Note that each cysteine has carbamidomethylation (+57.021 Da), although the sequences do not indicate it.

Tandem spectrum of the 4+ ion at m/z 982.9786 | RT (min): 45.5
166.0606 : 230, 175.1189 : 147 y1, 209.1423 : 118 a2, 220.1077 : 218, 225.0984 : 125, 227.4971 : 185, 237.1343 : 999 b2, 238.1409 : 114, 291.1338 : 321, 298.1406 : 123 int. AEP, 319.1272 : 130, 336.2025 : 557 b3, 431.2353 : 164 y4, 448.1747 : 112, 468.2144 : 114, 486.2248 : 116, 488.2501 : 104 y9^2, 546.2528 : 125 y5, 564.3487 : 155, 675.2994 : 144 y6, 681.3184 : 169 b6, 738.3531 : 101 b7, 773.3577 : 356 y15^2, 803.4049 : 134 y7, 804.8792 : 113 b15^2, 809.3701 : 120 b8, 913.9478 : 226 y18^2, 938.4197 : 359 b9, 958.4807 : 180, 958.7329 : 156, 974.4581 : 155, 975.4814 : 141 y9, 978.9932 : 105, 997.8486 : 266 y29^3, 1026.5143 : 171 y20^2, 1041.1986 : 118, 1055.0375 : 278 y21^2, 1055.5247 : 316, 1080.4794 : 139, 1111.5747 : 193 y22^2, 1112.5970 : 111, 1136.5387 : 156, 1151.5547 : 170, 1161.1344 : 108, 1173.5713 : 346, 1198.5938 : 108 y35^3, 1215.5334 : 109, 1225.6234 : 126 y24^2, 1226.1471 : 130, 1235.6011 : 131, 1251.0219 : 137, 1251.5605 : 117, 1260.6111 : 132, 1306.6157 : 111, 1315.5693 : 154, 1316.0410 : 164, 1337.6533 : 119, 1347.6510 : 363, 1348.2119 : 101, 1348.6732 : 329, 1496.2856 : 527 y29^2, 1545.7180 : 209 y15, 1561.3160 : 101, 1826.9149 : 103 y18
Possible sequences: {"VHVSEEGAEPEAMLEVLGPKPALPAGTEDTAKEDAANR": "99%"}
Calculated monoisotopic mass: 3927.9160 Da; Precursor error: -7.8 ppm; Matched intensity: 50%; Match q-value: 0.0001; Observed mass: 3927.885 Da; Stretches of unproven order: V1-H2, S4-E6, P10-L14, P19-K20, P21-L23, P24-D29, T30-A31, A35-N37

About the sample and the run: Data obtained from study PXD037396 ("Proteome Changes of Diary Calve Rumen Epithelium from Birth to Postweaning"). Taxonomy: Bos taurus. Sample details: strain: Holstein; material: rumen epithelium. The peptides come from proteins digested with trypsin. The fragmentation method was HCD, and the measurements were made on Q Exactive HF.